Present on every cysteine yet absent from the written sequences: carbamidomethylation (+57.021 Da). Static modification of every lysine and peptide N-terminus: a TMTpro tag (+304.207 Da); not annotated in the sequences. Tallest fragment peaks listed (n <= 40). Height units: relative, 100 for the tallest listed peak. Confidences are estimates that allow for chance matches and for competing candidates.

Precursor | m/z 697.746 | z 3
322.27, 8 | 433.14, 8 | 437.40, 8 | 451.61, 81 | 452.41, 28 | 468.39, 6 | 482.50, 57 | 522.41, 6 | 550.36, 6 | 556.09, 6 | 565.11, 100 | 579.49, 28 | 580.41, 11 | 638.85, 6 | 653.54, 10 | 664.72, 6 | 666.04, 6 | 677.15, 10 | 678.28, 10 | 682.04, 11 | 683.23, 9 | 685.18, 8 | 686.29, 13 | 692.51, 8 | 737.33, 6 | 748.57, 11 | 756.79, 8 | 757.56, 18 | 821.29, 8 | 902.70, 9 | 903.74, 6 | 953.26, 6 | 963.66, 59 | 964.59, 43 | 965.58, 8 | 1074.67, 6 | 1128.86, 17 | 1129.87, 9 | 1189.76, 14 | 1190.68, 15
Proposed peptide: QYGPNVPEPILQK
Reliability: confident, 99%
Molecular formula: C84[13C]14H157N19[15N]4O26; Share of listed intensity explained: 73%; Backbone bonds with an ion: 7 of 12; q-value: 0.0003; Protein match: von Willebrand factor A domain-containing protein 8 (VWA8, A3KMH1); Protein positions: 942-954; Species: Homo sapiens; Observed mass: 2090.216 Da
Assigned peaks: 451.61: y1, 452.41: y1 13C, 482.50: b6^2, 556.09: y7-H2O^2, 565.11: y7^2, 579.49: y2, 580.41: y2 13C, 653.54: b3, 692.51: y3, 748.57: y11^2, 821.29: b12^2 or y12-H2O^2, 902.70: y5, 903.74: y5 13C, 963.66: b6, 964.59: b6 13C, 1128.86: y7, 1129.87: y7 13C, 1189.76: b8

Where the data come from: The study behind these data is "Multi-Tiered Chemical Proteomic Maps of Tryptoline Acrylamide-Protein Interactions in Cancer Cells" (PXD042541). Sample: Homo sapiens. Sample conditions: strain: Ramos; material: cells. Digestion enzyme: trypsin. Fragmentation by CID. Expect fragment mass errors of up to 0.5 m/z.